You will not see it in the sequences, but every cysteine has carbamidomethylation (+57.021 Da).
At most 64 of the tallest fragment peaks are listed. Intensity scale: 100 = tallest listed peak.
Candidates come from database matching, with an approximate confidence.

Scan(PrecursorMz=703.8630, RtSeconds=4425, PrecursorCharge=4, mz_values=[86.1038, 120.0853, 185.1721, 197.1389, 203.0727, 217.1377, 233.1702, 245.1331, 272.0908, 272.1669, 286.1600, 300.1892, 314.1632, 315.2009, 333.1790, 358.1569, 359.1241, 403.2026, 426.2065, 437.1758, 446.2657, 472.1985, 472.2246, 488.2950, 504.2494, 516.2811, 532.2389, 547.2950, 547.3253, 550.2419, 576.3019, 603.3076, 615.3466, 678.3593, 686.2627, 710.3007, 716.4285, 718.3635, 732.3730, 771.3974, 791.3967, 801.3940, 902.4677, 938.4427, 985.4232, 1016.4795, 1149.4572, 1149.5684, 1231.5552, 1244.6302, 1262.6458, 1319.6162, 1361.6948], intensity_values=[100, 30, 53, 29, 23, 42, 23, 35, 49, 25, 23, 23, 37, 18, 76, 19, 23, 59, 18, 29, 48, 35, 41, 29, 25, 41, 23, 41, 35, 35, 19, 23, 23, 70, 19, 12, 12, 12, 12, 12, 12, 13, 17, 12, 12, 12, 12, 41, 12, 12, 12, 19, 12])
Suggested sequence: LVSSDFISSPFSAVIIDDQIMTIGEK - 0.45 or LVSSDFISSPFSAIVIDDQIMTIGEK - 0.15
Observed mass: 2811.423 Da
Identified fragments for the first candidate: 333.1790 [y3 +GEK], 446.2657 [y4 +I], 547.3253 [y5 +T], 678.3593 [y6 +M], 1149.5684 [y10], 1262.6458 [y11 +I], 300.1892 [b3 +LVS], 902.4677 [y8-NH3], 1244.6302 [y11-H2O], 359.1241 [DDQ internal], 403.2026 [PFSA internal]

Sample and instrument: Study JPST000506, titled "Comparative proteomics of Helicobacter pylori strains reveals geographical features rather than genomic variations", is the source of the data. Conditions of this sample: organism: Helicobacter pylori. Proteins were cut into peptides with trypsin.